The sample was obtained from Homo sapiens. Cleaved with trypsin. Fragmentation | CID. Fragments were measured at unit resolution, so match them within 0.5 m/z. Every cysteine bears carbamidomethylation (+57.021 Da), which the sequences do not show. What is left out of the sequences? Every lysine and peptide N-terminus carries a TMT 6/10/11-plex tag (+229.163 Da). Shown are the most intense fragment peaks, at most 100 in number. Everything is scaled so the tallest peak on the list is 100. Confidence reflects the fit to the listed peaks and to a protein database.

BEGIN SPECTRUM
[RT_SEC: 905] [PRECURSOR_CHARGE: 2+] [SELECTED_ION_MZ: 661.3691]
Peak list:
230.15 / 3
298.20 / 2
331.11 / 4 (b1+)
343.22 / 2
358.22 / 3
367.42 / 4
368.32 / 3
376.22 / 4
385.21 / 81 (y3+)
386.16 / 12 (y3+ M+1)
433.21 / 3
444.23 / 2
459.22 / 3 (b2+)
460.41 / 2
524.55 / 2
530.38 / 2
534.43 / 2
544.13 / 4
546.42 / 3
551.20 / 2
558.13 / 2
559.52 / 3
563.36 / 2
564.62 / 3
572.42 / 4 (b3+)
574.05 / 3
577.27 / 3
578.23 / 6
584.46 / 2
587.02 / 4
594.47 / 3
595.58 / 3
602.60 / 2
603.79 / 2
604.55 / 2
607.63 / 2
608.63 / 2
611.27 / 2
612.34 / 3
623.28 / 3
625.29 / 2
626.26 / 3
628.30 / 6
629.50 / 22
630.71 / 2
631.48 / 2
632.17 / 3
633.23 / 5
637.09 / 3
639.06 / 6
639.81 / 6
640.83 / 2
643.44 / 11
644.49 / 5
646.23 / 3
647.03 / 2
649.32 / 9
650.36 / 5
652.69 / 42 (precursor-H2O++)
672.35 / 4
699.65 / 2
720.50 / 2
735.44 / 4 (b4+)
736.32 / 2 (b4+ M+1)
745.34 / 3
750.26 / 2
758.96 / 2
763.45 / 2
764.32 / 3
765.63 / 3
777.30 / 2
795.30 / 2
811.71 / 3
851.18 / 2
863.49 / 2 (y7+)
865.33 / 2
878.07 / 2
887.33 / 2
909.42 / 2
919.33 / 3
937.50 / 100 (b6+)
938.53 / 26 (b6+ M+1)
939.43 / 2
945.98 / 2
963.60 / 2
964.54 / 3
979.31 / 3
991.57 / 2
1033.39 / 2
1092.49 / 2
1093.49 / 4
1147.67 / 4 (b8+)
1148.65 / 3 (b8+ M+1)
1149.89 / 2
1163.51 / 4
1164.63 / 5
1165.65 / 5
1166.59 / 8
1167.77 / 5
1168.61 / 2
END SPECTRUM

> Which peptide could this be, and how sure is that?
TQIYSDPLR
Confidence: 0.99